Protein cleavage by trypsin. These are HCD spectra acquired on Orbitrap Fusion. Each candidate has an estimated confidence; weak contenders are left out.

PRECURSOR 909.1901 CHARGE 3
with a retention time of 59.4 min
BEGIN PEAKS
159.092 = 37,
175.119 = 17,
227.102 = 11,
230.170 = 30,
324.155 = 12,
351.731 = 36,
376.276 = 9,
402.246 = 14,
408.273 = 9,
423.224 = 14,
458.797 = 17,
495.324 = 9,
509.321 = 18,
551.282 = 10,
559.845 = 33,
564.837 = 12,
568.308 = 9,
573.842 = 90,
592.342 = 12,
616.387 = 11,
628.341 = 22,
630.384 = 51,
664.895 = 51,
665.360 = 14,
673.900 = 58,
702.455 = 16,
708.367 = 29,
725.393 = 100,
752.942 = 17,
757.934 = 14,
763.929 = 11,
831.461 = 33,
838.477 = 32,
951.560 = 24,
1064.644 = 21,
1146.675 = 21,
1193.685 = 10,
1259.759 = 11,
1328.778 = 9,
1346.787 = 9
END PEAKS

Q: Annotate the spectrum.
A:
159.09	imm(W)
175.12	y1+
227.10	int(PE)
230.17	intact tag
324.16	int(PPE)
351.73	b2++
402.25	y3+
408.27	b3++
423.22	int(PPEV)
458.80	b4++
509.32	b5++
551.28	int(PPEVQ)
564.84	b6-H2O++
573.84	b6++
628.34	y5+
630.38	b7++
664.90	b8-H2O++
673.90	b8++
702.46	b2+
708.37	y6-NH3+
725.39	y6+
757.93	b9-H2O++
831.46	b10++
838.48	y7+
951.56	y8+
1064.64	y9+
1146.68	b6+
1193.69	y10+
1259.76	b7+
1328.78	b8-H2O+
1346.79	b8+

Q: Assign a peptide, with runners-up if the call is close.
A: [TMT6plex]-K[TMT6plex]DLTTELSWELIIPPEVQR, 0.99

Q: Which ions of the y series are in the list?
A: y1, y3, y5, y6, y7, y8, y9 and y10.

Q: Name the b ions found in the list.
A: b2, b3, b4, b5, b6, b7, b8 and b10.

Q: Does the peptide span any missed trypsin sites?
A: Cleavage was missed after K1, for a total of 1.

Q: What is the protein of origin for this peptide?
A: ER membrane protein complex subunit 1 (Emc1, A0A8I5ZYA8), residues 691 to 709.